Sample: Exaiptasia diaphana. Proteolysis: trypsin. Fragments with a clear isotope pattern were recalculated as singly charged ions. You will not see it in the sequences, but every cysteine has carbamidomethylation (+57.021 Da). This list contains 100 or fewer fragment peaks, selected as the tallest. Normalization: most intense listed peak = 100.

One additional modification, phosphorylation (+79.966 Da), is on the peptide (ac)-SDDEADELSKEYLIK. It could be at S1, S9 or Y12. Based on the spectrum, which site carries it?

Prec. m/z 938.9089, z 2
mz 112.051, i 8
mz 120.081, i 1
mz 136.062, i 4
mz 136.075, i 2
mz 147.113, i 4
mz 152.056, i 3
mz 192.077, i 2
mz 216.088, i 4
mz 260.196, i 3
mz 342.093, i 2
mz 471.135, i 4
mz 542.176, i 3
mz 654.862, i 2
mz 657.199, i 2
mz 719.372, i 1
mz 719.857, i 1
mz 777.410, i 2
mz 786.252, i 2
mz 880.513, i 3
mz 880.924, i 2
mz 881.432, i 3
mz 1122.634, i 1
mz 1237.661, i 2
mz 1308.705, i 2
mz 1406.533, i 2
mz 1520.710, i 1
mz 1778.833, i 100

Looking at y7 at 880.513, y10 at 1237.661 and y11 at 1308.705, the match is with S1, not with S9. Modification at S1 explains y7 at 880.513, y10 at 1237.661 and y11 at 1308.705; modification at Y12 does not. The modification is placed on S1, which gives (ac)-S(ph)DDEADELSKEYLIK.

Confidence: secure
Fragment assignments: 147.11 y1, 260.20 y2, 880.51 y7, 1122.63 y9, 1237.66 y10, 1308.71 y11, 654.86 y11(2+), 719.37 y12(2+), 342.09 b3-H3PO4, 471.14 b4-H3PO4, 542.18 b5-H3PO4, 657.20 b6-H3PO4, 786.25 b7-H3PO4, 1406.53 b12-H3PO4, 136.08 imm Y